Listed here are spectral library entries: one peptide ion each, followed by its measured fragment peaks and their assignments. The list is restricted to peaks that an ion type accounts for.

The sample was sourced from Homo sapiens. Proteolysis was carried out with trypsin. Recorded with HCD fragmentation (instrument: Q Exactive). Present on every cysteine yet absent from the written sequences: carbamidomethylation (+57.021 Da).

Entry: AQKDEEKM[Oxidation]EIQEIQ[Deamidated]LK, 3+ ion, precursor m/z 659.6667
101.071 9 imm Q
102.055 9 imm E
129.102 100 y1-H2O
130.086 21 y1-NH3
147.113 39 y1
183.076 35 b2-NH3
200.103 42 b2
215.139 17 EI-CO internal
230.113 6 QE-CO internal
240.098 7 QE-H2O internal
243.134 19 EI internal
258.108 9 QE internal
260.197 45 y2
371.191 6 EIQ internal
371.230 12 y3-H2O
372.175 6 EIQ[Deamidated] internal
389.239 13 y3
443.225 7 b4
500.234 6 EIQE internal
502.322 13 y4
553.243 7 b9(2+)
593.305 6 y14(3+)
593.636 8 y14(3+) isotope
631.365 15 y5
638.334 15 prec-CH4SO(3+)
653.993 6 prec-NH3(3+)
701.309 12 b6
738.337 8 b12(2+)
741.412 8 y6-H2O
742.400 13 y6-NH3
759.426 34 y6
793.401 16 y13-CH4SO(2+)
825.401 23 y13(2+)
829.402 10 b7
857.449 27 y14-CH4SO(2+)
872.507 20 y7
889.448 38 y14(2+)
1001.552 17 y8
1084.592 11 y9-CH4SO
Reliability: 99%

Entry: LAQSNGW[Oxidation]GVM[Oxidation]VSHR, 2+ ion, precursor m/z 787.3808
101.071 80 imm Q
110.071 14 imm H
157.133 30 a2
175.119 76 y1
185.128 30 b2
200.103 13 AQ internal
216.098 10 QS internal
312.178 21 y2
313.186 30 b3
399.210 72 y3
493.236 39 y8-H2O(2+)
498.277 24 y4
571.282 11 b6
581.312 41 y5-CH4SO
645.313 42 y5
686.309 27 y12-H2O(2+)
686.808 32 y12-NH3(2+)
730.841 10 y13(2+)
737.405 46 y7-CH4SO
744.378 14 y6
778.368 13 prec-H2O(2+)
801.404 60 y7
939.474 24 y8-CH4SO
985.468 100 y8-H2O
996.501 45 y9-CH4SO
1003.473 28 y8
1042.483 30 y9-H2O
1060.502 52 y9
1110.536 31 y10-CH4SO
1174.537 46 y10
1197.571 56 y11-CH4SO
1261.573 44 y11
Reliability: 90%